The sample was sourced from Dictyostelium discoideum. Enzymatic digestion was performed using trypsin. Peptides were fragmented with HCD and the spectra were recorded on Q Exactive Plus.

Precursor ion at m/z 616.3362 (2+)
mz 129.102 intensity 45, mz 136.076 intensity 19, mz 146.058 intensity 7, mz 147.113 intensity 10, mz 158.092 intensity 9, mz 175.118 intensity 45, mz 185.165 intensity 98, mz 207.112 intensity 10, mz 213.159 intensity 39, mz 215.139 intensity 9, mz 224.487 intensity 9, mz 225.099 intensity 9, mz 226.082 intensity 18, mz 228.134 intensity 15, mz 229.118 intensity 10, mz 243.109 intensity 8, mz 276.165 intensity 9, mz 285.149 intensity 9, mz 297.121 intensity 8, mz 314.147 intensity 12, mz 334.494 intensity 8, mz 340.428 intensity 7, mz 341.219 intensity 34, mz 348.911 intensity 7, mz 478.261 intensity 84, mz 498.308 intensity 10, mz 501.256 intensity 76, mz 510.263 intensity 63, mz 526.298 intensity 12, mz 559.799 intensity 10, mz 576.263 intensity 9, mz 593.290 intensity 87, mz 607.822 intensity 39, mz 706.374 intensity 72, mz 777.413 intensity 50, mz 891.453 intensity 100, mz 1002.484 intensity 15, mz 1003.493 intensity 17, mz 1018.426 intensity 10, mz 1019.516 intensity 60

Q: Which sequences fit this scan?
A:
- LVQNAIN[Deamidated]TTTR, firm, 99%

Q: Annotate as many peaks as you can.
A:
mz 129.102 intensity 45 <unknown>, mz 136.076 intensity 19 <unknown>, mz 146.058 intensity 7 <unknown>, mz 147.113 intensity 10 <unknown>, mz 158.092 intensity 9 <y1-17>, mz 175.118 intensity 45 <y1>, mz 185.165 intensity 98 <a2>, mz 207.112 intensity 10 <unknown>, mz 213.159 intensity 39 <b2>, mz 215.139 intensity 9 <unknown>, mz 224.487 intensity 9 <unknown>, mz 225.099 intensity 9 <unknown>, mz 226.082 intensity 18 <unknown>, mz 228.134 intensity 15 <internal-VQ>, mz 229.118 intensity 10 <internal-IN[Deamidated]>, mz 243.109 intensity 8 <internal-QN>, mz 276.165 intensity 9 <y2>, mz 285.149 intensity 9 <unknown>, mz 297.121 intensity 8 <unknown>, mz 314.147 intensity 12 <internal-QNA>, mz 334.494 intensity 8 <unknown>, mz 340.428 intensity 7 <unknown>, mz 341.219 intensity 34 <b3>, mz 348.911 intensity 7 <unknown>, mz 478.261 intensity 84 <y4>, mz 498.308 intensity 10 <a5>, mz 501.256 intensity 76 <y9-18(2+)>, mz 510.263 intensity 63 <y9(2+)>, mz 526.298 intensity 12 <b5>, mz 559.799 intensity 10 <y10(2+)>, mz 576.263 intensity 9 <y5-17>, mz 593.290 intensity 87 <y5>, mz 607.822 intensity 39 <prec-17(2+)>, mz 706.374 intensity 72 <y6>, mz 777.413 intensity 50 <y7>, mz 891.453 intensity 100 <y8>, mz 1002.484 intensity 15 <y9-17>, mz 1003.493 intensity 17 <y9-17 isotope>, mz 1018.426 intensity 10 <unknown>, mz 1019.516 intensity 60 <y9>

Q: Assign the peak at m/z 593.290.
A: m/z 593.290 corresponds to y5, i.e. the last 5 residues (NTTTR), charge 1+.

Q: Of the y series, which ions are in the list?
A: y1, y2, y4, y5, y6, y7, y8, y9 and y10.

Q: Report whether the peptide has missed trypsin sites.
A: There are none.